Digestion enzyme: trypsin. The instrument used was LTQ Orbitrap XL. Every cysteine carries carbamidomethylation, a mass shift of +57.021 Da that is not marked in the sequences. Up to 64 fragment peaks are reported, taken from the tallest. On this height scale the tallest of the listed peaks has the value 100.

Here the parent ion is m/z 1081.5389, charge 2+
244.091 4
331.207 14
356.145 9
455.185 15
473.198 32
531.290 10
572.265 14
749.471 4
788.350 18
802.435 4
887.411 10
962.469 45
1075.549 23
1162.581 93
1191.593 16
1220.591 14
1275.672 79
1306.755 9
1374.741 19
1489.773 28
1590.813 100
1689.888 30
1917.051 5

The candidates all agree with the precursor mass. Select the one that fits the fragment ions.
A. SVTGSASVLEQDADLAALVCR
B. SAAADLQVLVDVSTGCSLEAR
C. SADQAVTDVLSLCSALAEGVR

C fits best. Ion matches (b and y): 1 for A, 0 for B and 15 for C.

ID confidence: 0.99
Identified fragments:
244.091  int DQ
331.207  y3
455.185  b5-H2O
473.198  b5
531.290  y5
572.265  b6
788.350  b8
802.435  y8
887.411  b9
962.469  y9
1075.549  y10
1162.581  y11
1275.672  y12
1374.741  y13
1489.773  y14
1590.813  y15
1689.888  y16